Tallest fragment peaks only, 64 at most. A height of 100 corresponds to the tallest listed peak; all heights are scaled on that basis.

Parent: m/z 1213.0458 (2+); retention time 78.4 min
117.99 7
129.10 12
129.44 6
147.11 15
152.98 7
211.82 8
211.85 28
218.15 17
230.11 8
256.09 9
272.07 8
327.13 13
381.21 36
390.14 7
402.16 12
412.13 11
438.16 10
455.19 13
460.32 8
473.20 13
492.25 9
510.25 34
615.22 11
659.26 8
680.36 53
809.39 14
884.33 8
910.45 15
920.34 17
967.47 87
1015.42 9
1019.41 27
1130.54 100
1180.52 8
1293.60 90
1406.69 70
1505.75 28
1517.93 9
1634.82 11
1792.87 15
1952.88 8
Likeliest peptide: ADGTQC(+57.02)GTEVLYYGTEGLEYAK
How sure: high
Modifications: carbamidomethylation on C6
Elemental formula: C105H157N25O39S
Bond coverage: 15 of 21
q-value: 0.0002
Protein's organism: Clostridioides difficile
Observed mass: 2424.077 Da
Order not shown by the fragments: A1-Q5, G7-T8, G17-L18
Peak assignments:
117.99 7 unassigned
129.10 12 y1-H2O
129.44 6 unassigned
147.11 15 y1
152.98 7 unassigned
211.82 8 unassigned
211.85 28 unassigned
218.15 17 y2
230.11 8 internal TQ
256.09 9 unassigned
272.07 8 unassigned
327.13 13 b4-H2O
381.21 36 y3
390.14 7 internal TQC(+57.02)
402.16 12 unassigned
412.13 11 unassigned
438.16 10 unassigned
455.19 13 b5-H2O
460.32 8 unassigned
473.20 13 b5
492.25 9 y4-H2O
510.25 34 y4
615.22 11 b6-H2O
659.26 8 unassigned
680.36 53 y6
809.39 14 y7
884.33 8 unassigned
910.45 15 y8
920.34 17 b9
967.47 87 y9
1015.42 9 unassigned
1019.41 27 b10
1130.54 100 y10
1180.52 8 unassigned
1293.60 90 y11
1406.69 70 y12
1505.75 28 y13
1517.93 9 unassigned
1634.82 11 y14
1792.87 15 y16
1952.88 8 y17

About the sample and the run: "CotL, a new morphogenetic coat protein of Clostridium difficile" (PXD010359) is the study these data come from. In terms of species, the sample is from Clostridioides difficile 630. Experimental condition: strain: 630; material: spores; extract: total spore proteins, urea 8 M. Enzyme: trypsin. Mass spectrometer: Q Exactive HF. Fragmentation method: HCD.